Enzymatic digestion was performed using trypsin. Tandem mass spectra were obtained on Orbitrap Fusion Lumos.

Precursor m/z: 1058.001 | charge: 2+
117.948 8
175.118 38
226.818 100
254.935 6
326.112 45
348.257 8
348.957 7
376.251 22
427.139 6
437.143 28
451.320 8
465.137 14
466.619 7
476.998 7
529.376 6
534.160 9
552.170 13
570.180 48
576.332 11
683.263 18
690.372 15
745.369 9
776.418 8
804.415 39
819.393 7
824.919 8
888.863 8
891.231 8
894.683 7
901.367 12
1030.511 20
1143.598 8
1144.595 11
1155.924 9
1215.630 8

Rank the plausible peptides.
[+304.2071]-AAENNPELAAFIDEC[+47.9847]R
Conf.: high

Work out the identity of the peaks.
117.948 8 unknown
175.118 38 y_1
226.818 100 unknown
254.935 6 unknown
326.112 45 y_2
348.257 8 a_1
348.957 7 unknown
376.251 22 b_1
427.139 6 unknown
437.143 28 y_3-H2O
451.320 8 unknown
465.137 14 unknown
466.619 7 unknown
476.998 7 unknown
529.376 6 unknown
534.160 9 unknown
552.170 13 y_4-H2O
570.180 48 y_4
576.332 11 b_3
683.263 18 y_5
690.372 15 b_4
745.369 9 unknown
776.418 8 a_5
804.415 39 b_5
819.393 7 unknown
824.919 8 unknown
888.863 8 unknown
891.231 8 unknown
894.683 7 unknown
901.367 12 y_7
1030.511 20 b_7
1143.598 8 b_8
1144.595 11 b_8 M+1
1155.924 9 unknown
1215.630 8 unknown

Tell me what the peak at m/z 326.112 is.
m/z 326.112 = y_2; the last 2 residues (CR), charge 1+.

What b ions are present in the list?
b1, b3, b4, b5, b7 and b8.

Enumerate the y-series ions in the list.
y1, y2, y4, y5 and y7.